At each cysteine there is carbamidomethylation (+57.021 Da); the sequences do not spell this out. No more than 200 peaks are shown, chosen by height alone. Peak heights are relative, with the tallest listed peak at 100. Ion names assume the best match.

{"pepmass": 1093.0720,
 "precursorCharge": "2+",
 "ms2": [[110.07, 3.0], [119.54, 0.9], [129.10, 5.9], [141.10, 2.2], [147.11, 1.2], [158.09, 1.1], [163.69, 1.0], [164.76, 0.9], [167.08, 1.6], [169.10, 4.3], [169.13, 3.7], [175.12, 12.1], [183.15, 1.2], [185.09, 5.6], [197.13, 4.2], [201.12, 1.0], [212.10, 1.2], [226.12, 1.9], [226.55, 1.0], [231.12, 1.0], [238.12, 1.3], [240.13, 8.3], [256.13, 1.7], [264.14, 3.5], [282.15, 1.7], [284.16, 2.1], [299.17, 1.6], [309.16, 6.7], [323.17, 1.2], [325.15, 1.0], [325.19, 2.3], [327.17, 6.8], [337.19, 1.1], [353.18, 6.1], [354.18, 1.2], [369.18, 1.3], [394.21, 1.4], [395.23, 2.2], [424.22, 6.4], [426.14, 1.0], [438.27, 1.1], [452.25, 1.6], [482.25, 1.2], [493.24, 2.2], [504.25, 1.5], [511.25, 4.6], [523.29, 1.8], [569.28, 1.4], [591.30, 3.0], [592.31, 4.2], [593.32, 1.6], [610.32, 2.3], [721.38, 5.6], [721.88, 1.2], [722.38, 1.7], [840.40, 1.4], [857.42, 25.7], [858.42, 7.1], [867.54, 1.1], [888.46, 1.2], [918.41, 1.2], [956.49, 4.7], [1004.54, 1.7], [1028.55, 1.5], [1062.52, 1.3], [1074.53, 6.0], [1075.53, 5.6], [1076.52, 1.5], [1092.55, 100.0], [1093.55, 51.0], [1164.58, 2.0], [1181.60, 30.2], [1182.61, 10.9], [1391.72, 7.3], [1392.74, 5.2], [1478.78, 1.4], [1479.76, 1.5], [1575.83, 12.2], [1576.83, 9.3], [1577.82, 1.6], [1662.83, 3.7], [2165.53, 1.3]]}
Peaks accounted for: y1 = 175.12 | y5 = 504.25 | y8 = 857.42 | y9 = 956.49 | y11 = 1181.60 | y11^2+ = 591.30 | y14 = 1478.78 | y15 = 1575.83 | y16 = 1662.83 | b2 = 197.13 | b3 = 284.16 | b5 = 452.25 | b6 = 523.29 | b7 = 610.32 | b11 = 1004.54 | y1-NH3 = 158.09 | y8-NH3 = 840.40 | y11-NH3 = 1164.58 | b7-H2O = 592.31 | a2 = 169.13 | internal PA-CO = 141.10 | internal PS-H2O = 167.08 | internal PA = 169.10 | internal PS = 185.09 | internal PQ = 226.12 | internal SPA-H2O = 238.12 | internal PAA = 240.13 | internal SPA = 256.13 | internal PSP-H2O = 264.14 | internal PSP = 282.15 | internal PQV = 325.19 | internal SPAA = 327.17 | internal PSPA = 353.18 | internal PQQ = 354.18 | internal PSPI = 395.23 | internal PSPAA = 424.22 | internal IPQV = 438.27 | internal PSPAAS = 511.25 | b7-H2O 13C = 593.32 | y8 13C = 858.42 | y11 13C = 1182.61 | y15 13C = 1576.83 | y15 13C2 = 1577.82
Top candidate: VPSPAASPSPIPQVPQQSGGQR
Est. probability: 0.99
Molecular formula: C94H153N29O31
Mass error: +0.3 ppm
Cleavages seen: 11 of 21
Precursor neutral mass: 2184.129 Da
Order not shown by the fragments: V1-P2, P4-A5, S9-I11, P12-Q13, P15-Q17, S18-Q21

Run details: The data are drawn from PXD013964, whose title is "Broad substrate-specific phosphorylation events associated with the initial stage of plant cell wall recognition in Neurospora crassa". Material from Neurospora crassa was analysed. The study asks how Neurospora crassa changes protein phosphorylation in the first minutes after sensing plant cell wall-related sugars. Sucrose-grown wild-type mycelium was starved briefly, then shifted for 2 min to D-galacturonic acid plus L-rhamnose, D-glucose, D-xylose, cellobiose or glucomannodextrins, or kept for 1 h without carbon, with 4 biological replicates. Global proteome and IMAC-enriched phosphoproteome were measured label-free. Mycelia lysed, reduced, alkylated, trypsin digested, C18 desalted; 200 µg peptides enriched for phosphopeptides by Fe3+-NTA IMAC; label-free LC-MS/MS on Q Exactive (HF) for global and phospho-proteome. Recorded for this sample: strain: FGSC 2489; genotype: wild type; medium: Vogel's salts, pre-grown on 2% sucrose; treatment: D-galacturonic acid + L-rhamnose; dose: 1 mM each; time: 2 minute. Digestion was done with trypsin.